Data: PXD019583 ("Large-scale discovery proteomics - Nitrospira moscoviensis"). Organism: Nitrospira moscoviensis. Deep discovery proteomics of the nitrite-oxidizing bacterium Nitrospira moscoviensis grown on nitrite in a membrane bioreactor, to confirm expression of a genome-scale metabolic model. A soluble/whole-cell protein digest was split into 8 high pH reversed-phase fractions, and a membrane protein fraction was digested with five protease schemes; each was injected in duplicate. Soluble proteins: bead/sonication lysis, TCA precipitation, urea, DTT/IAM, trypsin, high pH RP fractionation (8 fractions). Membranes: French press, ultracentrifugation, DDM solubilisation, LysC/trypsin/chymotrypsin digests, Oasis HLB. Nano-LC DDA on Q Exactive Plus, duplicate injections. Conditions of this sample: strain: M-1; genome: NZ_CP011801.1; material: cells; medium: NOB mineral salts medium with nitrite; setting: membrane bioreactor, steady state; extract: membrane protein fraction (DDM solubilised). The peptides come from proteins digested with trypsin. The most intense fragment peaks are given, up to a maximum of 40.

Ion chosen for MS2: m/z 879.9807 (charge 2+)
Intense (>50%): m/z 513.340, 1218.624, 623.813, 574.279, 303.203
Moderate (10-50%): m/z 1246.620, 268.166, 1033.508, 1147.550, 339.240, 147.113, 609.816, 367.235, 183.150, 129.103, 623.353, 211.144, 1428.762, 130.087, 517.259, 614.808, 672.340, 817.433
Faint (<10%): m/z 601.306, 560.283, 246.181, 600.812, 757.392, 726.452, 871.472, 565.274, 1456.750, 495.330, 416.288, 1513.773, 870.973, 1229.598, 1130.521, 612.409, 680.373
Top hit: [Gln->pyro-Glu]-QIRIEGHTDNVPIGVK
Match probability: 0.99
Modifications: cyclisation to pyroglutamate on the N-terminus
Chemical formula: C77H127N23O24
Mass error: +2.5 ppm
Organism: Nitrospira moscoviensis
Observed mass: 1757.947 Da
Annotated peaks:
y1-H2O 129.103
y1-NH3 130.087
y1 147.113
internal-PI-CO 183.150
internal-PI 211.144
y2 246.181
internal-PIG 268.166
y3 303.203
internal-VPIG 367.235
y4 416.288
y5 513.340
b9^2 517.259
b10-H2O^2 565.274
b10^2 574.279
y6 612.409
b11-H2O^2 614.808
b5 623.353
b11^2 623.813
b12^2 672.340
b6 680.373
y7 726.452
b14^2 757.392
b7 817.433
prec-H2O^2 870.973
prec-NH3^2 871.472
b9 1033.508
b10-NH3 1130.521
b10 1147.550
a11 1218.624
b11-NH3 1229.598
b11 1246.620
a13 1428.762
b13 1456.750
b14 1513.773